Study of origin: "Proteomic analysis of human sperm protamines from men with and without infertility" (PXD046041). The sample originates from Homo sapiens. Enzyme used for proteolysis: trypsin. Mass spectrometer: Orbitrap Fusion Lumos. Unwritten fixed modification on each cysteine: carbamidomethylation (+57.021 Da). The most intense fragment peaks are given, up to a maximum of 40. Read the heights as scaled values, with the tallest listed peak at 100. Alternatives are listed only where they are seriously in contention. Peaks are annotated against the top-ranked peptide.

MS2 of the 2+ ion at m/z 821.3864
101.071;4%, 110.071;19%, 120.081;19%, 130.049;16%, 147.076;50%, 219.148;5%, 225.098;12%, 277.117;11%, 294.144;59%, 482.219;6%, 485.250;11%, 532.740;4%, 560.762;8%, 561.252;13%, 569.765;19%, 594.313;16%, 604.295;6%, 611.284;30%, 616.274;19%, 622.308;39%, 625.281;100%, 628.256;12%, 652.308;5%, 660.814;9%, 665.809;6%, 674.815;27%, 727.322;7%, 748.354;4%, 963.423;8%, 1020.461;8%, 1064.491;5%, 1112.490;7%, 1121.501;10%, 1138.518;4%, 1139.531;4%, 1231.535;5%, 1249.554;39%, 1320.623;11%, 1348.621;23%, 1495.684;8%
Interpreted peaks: {"147.076": "y1", "294.144": "y2", "1020.461": "y9", "225.098": "b2", "485.250": "b4", "622.308": "b5", "963.423": "b8", "482.219": "b8++", "532.740": "b9++", "1121.501": "b10", "561.252": "b10++", "1249.554": "b11", "625.281": "b11++", "1348.621": "b12", "674.815": "b12++", "1495.684": "b13", "748.354": "b13++", "130.049": "y1-NH3", "277.117": "y2-NH3", "604.295": "b5-H2O", "1231.535": "b11-H2O", "616.274": "b11-H2O++", "665.809": "b12-H2O++", "594.313": "a5", "1320.623": "a12", "628.256": "internal-PEDTGQ", "101.071": "imm(Q)", "110.071": "imm(H)", "120.081": "imm(F)"}
First choice: HSLFHPEDTGQVFQ
ID confidence: very strong
Backbone bonds with an ion: 9 of 13 | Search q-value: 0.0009 | From protein: Prostate-specific antigen (KLK3, P07288) | Position in protein: 78-91 | Organism: Homo sapiens